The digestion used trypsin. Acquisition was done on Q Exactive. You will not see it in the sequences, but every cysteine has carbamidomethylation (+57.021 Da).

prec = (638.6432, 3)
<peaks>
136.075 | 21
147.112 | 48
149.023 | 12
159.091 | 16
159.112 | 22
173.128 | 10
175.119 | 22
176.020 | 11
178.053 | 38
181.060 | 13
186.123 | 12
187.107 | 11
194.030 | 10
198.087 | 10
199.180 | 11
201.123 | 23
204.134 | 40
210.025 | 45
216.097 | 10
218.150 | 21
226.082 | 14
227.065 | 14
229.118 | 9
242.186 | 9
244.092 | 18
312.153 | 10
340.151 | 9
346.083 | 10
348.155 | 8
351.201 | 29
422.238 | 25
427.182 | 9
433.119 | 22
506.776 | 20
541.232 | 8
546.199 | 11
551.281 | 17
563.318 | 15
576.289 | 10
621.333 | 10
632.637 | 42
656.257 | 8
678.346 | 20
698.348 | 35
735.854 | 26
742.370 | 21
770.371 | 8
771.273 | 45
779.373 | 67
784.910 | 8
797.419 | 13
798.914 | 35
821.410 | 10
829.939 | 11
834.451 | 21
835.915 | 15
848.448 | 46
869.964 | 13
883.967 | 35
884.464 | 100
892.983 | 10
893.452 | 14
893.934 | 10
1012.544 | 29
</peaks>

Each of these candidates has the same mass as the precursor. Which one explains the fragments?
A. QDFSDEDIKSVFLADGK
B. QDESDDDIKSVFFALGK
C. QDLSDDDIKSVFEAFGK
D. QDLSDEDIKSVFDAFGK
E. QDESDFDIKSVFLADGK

C: QDLSDDDIKSVFEAFGK. Number of matched b and y ions: 4 for A, 5 for B, 15 for C, 9 for D and 4 for E.

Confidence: 0.99
Fragment annotation: y1 = 147.11 | internal LS-CO = 173.13 | y2-H2O = 186.12 | y2-NH3 = 187.11 | internal LS = 201.12 | y2 = 204.13 | a2 = 216.10 | b2-H2O = 226.08 | b2-NH3 = 227.07 | internal DL = 229.12 | internal IK = 242.19 | b2 = 244.09 | b3-NH3 = 340.15 | internal FEA = 348.16 | y3 = 351.20 | y4 = 422.24 | b4-NH3 = 427.18 | internal SDDD = 433.12 | y9++ = 506.78 | y5 = 551.28 | y10++ = 563.32 | parent-H2O+++ = 632.64 | b6-H2O = 656.26 | y12++ = 678.35 | y6 = 698.35 | y13++ = 735.85 | y14-H2O++ = 770.37 | b7-H2O = 771.27 | y14++ = 779.37 | y7 = 797.42 | y15++ = 835.92 | y9 = 1012.54